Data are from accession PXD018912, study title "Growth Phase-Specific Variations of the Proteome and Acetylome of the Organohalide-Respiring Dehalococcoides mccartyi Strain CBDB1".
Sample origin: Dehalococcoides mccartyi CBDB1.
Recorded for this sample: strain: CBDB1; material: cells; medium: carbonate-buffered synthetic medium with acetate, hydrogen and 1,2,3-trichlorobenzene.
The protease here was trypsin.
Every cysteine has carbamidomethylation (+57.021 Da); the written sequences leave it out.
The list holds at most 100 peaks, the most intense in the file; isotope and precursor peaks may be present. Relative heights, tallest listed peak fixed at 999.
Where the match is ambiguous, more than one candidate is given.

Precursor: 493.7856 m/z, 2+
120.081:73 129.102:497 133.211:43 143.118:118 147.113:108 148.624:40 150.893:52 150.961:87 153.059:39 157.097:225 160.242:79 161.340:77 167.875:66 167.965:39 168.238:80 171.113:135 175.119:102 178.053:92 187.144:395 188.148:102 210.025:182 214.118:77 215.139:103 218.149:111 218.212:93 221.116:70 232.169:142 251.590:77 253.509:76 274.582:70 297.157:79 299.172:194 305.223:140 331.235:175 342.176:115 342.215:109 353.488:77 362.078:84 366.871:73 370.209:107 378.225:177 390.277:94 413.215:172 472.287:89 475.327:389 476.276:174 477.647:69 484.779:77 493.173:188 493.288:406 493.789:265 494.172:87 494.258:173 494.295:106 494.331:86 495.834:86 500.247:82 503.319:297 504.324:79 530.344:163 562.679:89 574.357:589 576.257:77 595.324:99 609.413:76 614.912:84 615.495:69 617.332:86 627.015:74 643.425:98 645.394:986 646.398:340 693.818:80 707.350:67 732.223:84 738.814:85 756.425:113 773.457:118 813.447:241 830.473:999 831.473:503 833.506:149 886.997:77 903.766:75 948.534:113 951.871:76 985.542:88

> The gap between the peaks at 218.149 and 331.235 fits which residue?
With a residue mass of 113.084, leucine or isoleucine (L/I) matches the gap of 113.086.

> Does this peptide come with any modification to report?
Yes, namely carbamylation on the N-terminus.

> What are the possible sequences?
* [Carbamyl]-LGQAAATIAK, fairly confident

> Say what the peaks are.
129.102: a1
147.113: y1
157.097: b1
187.144: internal TI-CO
188.148: internal TI-CO isotope
214.118: b2
215.139: internal TI
218.149: y2
331.235: y3
342.176: b3
378.225: y8-H2O(2+)
413.215: b4
484.779: precursor-H2O(2+)
493.789: precursor(2+)
494.295: precursor(2+) isotope
503.319: y5
504.324: y5 isotope
574.357: y6
645.394: y7
646.398: y7 isotope
756.425: y8-NH3
773.457: y8
813.447: y9-NH3
830.473: y9
831.473: y9 isotope

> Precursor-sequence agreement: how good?
+1.0 ppm, based on a calculated m/z of 493.7851.

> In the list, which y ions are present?
y1, y2, y3, y5, y6, y7, y8 and y9.